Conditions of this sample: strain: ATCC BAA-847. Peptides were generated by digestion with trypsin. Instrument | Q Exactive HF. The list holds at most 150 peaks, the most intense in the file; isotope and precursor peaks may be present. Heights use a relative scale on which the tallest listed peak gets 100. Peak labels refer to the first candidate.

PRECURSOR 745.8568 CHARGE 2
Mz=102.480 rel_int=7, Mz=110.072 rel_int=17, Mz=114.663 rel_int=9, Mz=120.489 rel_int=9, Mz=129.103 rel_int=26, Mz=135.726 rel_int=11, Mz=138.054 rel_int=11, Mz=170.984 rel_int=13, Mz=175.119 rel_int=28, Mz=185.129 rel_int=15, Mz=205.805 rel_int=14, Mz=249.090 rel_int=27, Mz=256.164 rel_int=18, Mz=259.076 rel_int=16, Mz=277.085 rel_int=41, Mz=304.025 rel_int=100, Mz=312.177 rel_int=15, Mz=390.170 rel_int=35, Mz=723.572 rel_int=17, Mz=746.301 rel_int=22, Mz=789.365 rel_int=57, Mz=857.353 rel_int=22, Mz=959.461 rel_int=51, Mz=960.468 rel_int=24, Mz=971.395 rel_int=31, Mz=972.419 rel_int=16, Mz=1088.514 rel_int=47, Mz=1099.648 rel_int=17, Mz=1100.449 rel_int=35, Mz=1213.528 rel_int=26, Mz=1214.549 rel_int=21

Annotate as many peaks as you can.
y1+: 175.12
y2+: 312.18
y6+: 789.37
y8+: 959.46
y9+: 1088.51
b2+: 185.13
b3+: 256.16
imm(H): 110.07
y8+ isotope: 960.47

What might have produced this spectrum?
LAAM[Oxidation]EGIYQGEHR
Confidence: very strong, 99%
Not ruled out: -